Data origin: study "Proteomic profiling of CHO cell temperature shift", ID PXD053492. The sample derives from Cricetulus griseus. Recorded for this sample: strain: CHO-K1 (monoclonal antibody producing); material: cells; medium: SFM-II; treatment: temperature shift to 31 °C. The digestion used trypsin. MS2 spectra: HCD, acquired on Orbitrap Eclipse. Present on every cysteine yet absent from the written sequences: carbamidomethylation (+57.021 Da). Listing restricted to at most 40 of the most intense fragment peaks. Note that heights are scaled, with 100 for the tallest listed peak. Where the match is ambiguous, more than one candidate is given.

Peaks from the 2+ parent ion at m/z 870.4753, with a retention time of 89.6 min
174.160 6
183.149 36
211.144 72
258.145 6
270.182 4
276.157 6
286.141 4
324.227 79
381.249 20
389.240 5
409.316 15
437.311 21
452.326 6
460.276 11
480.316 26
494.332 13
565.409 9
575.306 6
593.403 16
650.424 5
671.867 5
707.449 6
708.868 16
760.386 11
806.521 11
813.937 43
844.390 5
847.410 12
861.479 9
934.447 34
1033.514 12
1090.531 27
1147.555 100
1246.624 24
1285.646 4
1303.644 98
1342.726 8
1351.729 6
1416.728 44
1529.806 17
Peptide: IPIIGVGGVSSGQDALEK
Est. probability: 0.99
PTMs: none | Calculated monoisotopic mass: 1738.9465 Da | Intensity explained: 96% | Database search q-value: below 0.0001 | Protein match: Dihydroorotate dehydrogenase (quinone), mitochondrial (Dhodh, G3HAH3) | Residues: 327-344 | Species: Cricetulus griseus | Residues whose order the peaks leave open: G12-Q13, E17-K18
Labelled peaks: 183.149 = a2+, 211.144 = b2+, 258.145 = y2-H2O+, 270.182 = int IGV, 276.157 = y2+, 324.227 = b3+, 381.249 = int PIIG, 389.240 = y3+, 409.316 = a4+, 437.311 = b4+, 460.276 = y4+, 480.316 = int PIIGV, 494.332 = b5+, 565.409 = a6+, 575.306 = y5+, 593.403 = b6+, 650.424 = b7+, 707.449 = b8+, 708.868 = y15++, 760.386 = y7+, 806.521 = b9+, 813.937 = y17++, 847.410 = y8+, 861.479 = precursor-H2O++, 934.447 = y9+, 1033.514 = y10+, 1090.531 = y11+, 1147.555 = y12+, 1246.624 = y13+, 1285.646 = y14-H2O+, 1303.644 = y14+, 1351.729 = b15+, 1416.728 = y15+, 1529.806 = y16+